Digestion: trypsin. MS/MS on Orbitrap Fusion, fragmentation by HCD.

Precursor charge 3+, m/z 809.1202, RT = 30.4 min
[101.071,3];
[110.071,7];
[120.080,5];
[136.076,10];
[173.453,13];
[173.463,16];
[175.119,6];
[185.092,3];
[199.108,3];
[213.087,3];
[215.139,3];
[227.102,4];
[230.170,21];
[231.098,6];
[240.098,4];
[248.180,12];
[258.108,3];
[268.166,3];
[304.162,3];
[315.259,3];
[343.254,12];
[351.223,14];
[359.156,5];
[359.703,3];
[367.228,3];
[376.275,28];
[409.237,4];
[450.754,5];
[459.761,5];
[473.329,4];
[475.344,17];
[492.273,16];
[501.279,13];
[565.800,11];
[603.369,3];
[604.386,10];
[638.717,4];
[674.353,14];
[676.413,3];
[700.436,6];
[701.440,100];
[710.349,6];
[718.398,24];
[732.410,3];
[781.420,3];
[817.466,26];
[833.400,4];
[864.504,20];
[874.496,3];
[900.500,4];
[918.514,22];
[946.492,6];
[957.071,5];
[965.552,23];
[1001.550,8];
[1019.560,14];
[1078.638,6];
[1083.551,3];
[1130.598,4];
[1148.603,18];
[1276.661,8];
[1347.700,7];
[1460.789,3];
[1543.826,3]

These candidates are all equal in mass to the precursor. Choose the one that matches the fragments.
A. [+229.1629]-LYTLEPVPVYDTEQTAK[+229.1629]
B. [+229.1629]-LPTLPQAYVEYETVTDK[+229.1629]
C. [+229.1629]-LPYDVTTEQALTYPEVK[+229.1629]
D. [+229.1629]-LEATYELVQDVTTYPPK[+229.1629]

C fits best. Matched b and y ions: 3 for A, 2 for B, 18 for C and 4 for D.

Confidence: good, 90%
Identified fragments:
376.275: y(1)
475.344: y(2)
604.386: y(3)
701.440: y(4)
351.223: y(4)++
864.504: y(5)
965.552: y(6)
1078.638: y(7)
343.254: b(1)
603.369: b(3)
718.398: b(4)
817.466: b(5)
918.514: b(6)
1019.560: b(7)
1148.603: b(8)
1276.661: b(9)
1347.700: b(10)
1460.789: b(11)
900.500: b(6)-H2O
1001.550: b(7)-H2O
1130.598: b(8)-H2O
1543.826: b(12)-H2O
315.259: a(1)
199.108: int PE-CO
213.087: int TE-H2O
215.139: int LT
227.102: int PE
231.098: int TE
240.098: int EQ-H2O
258.108: int EQ
359.156: int TEQ
101.071: immonium Q
136.076: immonium Y
230.170: whole tag